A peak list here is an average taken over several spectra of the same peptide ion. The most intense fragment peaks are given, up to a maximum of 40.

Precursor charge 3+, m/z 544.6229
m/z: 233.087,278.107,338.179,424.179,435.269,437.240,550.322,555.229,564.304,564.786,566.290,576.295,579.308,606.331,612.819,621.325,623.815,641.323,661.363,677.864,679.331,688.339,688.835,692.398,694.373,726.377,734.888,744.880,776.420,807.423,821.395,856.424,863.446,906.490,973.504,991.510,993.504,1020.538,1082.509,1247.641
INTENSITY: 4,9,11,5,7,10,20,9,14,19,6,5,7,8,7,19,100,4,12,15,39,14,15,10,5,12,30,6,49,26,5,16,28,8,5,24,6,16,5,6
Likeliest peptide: YNILHQSPELVYR - confident, 99%
Explained intensity: 48%; Bond coverage: 10 of 12
Assigned peaks: 278.107 b2, 338.179 y2, 437.240 y3, 550.322 y4, 564.786 y9^2, 612.819 y10-NH3^2, 621.325 y10^2, 641.323 b5, 661.363 y5-H2O, 677.864 y11^2, 726.377 y12-NH3^2, 734.888 y12^2, 776.420 y6, 856.424 b7, 863.446 y7, 973.504 y8-H2O, 991.510 y8, 1082.509 b9

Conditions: Source species: Zea mays. Frag. method: CID.